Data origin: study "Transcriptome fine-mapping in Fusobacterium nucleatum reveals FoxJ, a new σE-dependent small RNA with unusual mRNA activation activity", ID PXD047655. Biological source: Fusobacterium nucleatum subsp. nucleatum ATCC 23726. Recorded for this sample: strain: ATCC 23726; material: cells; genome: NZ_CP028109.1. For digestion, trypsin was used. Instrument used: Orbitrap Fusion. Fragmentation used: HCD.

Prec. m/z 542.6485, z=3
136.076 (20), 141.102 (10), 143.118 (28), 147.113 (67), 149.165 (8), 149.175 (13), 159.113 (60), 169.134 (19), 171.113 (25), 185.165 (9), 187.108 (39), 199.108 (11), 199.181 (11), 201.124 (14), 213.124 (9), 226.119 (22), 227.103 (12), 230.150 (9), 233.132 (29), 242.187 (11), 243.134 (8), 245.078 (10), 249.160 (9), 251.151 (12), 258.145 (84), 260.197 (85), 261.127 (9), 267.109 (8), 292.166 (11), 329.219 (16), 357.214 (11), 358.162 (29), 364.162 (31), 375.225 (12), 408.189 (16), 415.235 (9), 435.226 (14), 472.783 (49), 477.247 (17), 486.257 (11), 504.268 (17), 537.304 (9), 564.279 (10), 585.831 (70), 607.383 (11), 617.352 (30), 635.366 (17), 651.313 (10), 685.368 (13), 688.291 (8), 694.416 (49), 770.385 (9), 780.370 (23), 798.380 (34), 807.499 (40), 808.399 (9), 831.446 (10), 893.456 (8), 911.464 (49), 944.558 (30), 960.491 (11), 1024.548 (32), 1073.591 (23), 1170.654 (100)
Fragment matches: 143.118 (internal GI-CO), 147.113 (y1), 159.113 (a2), 171.113 (internal GI), 187.108 (b2), 199.108 (internal PE-CO), 201.124 (internal LS), 226.119 (b3-H2O), 227.103 (internal PE), 242.187 (y2-H2O), 251.151 (internal HL), 258.145 (internal SGI), 260.197 (y2), 267.109 (internal EH), 329.219 (a4), 357.214 (b4), 364.162 (internal PEH), 435.226 (internal LSSF), 472.783 (y8²⁺), 477.247 (internal PEHL), 537.304 (y9²⁺), 564.279 (internal PEHLS), 585.831 (y10²⁺), 607.383 (y5), 635.366 (y11²⁺), 651.313 (internal PEHLSS), 694.416 (y6), 807.499 (y7), 944.558 (y8), 1170.654 (y10)
Candidate: VSGIVPEHLSSFLLK
Estimated confidence: near certain, 99%
Modifications: none
Monoisotopic mass: 1624.9188 Da
Matched intensity: 64%
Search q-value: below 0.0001
Protein: UDP-N-acetylglucosamine 1-carboxyvinyltransferase (murA, Q8RIQ1)
Residues: 254-268
Protein's organism: Fusobacterium nucleatum
Precursor neutral mass: 1624.924 Da
Residues whose order the peaks leave open: V1-S2, G3-I4, S11-L13